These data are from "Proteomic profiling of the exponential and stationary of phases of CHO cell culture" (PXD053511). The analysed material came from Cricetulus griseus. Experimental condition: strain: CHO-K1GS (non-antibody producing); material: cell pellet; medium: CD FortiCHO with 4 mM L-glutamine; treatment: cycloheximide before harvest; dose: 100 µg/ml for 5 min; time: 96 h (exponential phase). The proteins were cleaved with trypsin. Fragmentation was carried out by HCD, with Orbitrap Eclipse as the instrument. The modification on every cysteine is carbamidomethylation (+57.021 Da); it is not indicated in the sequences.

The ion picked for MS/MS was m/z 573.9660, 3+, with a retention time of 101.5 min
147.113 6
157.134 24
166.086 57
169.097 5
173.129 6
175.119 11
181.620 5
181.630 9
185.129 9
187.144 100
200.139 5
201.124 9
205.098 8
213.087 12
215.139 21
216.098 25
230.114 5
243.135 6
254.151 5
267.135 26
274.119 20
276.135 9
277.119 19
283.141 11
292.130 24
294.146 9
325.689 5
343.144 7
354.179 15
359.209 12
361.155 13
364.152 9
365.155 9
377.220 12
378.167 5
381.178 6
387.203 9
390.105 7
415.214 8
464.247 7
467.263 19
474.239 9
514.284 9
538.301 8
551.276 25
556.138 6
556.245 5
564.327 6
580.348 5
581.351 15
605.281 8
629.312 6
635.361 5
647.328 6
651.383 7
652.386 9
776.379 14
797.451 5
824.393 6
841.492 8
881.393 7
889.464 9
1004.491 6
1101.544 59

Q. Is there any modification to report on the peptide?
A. None.

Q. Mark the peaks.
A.
y1: 147.113
a2: 187.144
b2: 215.139
int(FGS-H2O): 274.119
int(FGS): 292.130
y3: 415.214
y4: 514.284
y9^2: 551.276
y5: 629.312
y6: 776.379
y7: 889.464
y8: 1004.491
y9: 1101.544

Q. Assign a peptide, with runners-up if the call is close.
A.
1) TIFGSIPDIFDVHMK [99%]

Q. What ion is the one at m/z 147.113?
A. m/z 147.113 is labelled y1, which refers to the last residue (K), charge 1+.

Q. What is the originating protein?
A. Protein ECT2-like protein (H671_1g2149, A0A061INI9), residues 507 to 521 (not unique: other genes encoding it, 1).

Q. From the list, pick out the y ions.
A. y1, y3, y4, y5, y6, y7, y8 and y9.